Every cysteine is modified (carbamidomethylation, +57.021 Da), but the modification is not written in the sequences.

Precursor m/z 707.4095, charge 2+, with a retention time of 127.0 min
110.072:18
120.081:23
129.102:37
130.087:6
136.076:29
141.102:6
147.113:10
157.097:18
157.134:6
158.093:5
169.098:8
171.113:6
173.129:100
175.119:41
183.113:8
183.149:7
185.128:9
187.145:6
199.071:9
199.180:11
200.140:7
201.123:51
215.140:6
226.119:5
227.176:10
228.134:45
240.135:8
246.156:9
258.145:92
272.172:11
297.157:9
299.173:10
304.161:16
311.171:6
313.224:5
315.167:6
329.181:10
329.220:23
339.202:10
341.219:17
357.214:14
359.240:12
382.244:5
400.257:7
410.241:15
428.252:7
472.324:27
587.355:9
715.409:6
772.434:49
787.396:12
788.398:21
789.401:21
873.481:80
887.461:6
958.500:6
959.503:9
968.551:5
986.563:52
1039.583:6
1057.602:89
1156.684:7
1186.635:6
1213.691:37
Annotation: int. GV-CO 129.102, int. GV 157.097, int. AL-CO 157.134, y1-NH3 158.093, int. IG 171.113, a2 173.129, y1 175.119, b2-H2O 183.113, int. AL 185.128, int. LT-CO 187.145, int. IL-CO 199.180, b2 201.123, int. LT 215.140, int. IL 227.176, int. GVA 228.134, b3-H2O 240.135, y2 246.156, b3 258.145, a4 329.220, b4-H2O 339.202, int. IGVA 341.219, b4 357.214, y3 359.240, a5 400.257, b5-H2O 410.241, b5 428.252, y4 472.324, y5 587.355, y6 715.409, y7 772.434, y8 873.481, y9-H2O 968.551, y9 986.563, y10-H2O 1039.583, y10 1057.602, y12 1213.691
Sequence: SIGVALTGQDILAR
Posterior probability: 99%
PTMs: none | Formula: C61H108N18O20 | Error: +4.0 ppm | Share of listed intensity explained: 76% | Bond coverage: 12 of 13 | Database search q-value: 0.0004 | From protein: ATP-dependent RNA helicase cgh-1 (cgh-1, Q95YF3) | Precursor neutral mass: 1412.804 Da | Cleavage: one end was not made by the enzyme

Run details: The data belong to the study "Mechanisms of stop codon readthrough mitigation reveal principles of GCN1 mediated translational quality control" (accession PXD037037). Species listed for the study: Caenorhabditis elegans and Homo sapiens. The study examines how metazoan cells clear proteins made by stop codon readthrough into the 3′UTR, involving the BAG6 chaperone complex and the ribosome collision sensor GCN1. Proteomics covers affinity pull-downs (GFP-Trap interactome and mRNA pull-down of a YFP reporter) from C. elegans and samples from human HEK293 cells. enzyme=trypsin. MS instrument: Q Exactive HF | fragmentation: HCD.